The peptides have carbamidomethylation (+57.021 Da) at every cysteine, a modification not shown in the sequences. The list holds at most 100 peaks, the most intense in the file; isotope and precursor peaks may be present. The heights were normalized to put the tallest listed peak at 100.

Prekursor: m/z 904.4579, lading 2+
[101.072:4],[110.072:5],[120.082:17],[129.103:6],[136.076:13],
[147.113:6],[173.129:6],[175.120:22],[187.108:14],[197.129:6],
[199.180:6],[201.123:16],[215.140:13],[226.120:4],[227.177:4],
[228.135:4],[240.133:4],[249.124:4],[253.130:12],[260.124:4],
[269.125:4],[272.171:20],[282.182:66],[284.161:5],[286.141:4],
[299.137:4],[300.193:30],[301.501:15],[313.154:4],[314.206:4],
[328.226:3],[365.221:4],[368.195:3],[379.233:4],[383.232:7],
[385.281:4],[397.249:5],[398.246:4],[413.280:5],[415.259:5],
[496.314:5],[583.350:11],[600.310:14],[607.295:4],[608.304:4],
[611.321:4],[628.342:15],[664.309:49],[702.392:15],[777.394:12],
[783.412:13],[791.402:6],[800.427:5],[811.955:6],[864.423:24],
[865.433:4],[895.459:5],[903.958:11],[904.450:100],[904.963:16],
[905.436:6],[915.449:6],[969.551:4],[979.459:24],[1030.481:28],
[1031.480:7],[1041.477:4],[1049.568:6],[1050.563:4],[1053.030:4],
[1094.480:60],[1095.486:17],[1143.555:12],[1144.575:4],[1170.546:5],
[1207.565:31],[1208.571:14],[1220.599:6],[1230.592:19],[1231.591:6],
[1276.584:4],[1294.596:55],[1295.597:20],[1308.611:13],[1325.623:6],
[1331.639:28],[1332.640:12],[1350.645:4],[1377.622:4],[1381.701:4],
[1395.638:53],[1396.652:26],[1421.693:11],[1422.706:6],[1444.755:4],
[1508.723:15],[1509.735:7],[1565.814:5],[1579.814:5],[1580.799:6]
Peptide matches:
1. VSILTSLDDSIGSM(+15.99)TPR (99%)
Modifications: oxidation on M14; Molecular formula: C75H130N20O29S; Precursor error: -1.2 ppm; Share of listed intensity explained: 64%; Bond coverage: 13 of 16; Protein match: Nuclear pore complex protein (NUP107, A0A8V0YN32); Observed mass: 1806.901 Da
Fragment ions: 282.182 is b_3-H2O, 1094.480 is y_10, 1294.596 is y_12, 1395.638 is y_13, 664.309 is y_6, 1207.565 is y_11, 300.193 is b_3, 1331.639 is y_13-CH4SO, 1030.481 is y_10-CH4SO, 1396.652 is y_13 M+1, 979.459 is y_9, 864.423 is y_8, 175.120 is y_1, 1295.597 is y_12 M+1, 272.171 is y_2, 1230.592 is y_12-CH4SO, 1095.486 is y_10 M+1, 201.123 is int SI, 1508.723 is y_14, 187.108 is b_2, 1208.571 is y_11 M+1, 600.310 is y_6-CH4SO, 215.140 is int LT, 777.394 is y_7, 1332.640 is y_13-CH4SO M+1, 583.350 is b_6-H2O, 1031.480 is y_10-CH4SO M+1, 1509.735 is y_14 M+1, 197.129 is int LT-H2O, 915.449 is y_9-CH4SO, 1231.591 is y_12-CH4SO M+1, 173.129 is int SI-CO, 199.180 is int IL-CO, 496.314 is b_5-H2O, 800.427 is y_8-CH4SO, 413.280 is b_4, 895.459 is precursor-H2O^2, 415.259 is int SILT, 607.295 is y_5, 1276.584 is y_12-H2O, 227.177 is int IL, 1377.622 is y_13-H2O, 385.281 is a_4, 314.206 is int SIL, 865.433 is y_8 M+1, 328.226 is int ILT

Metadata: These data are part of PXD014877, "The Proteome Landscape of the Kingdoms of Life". Conditions of this sample: organism: Gallus gallus; fraction: high-pH fraction 7. The proteins had been digested by trypsin. Spectra were recorded on Q Exactive using HCD fragmentation.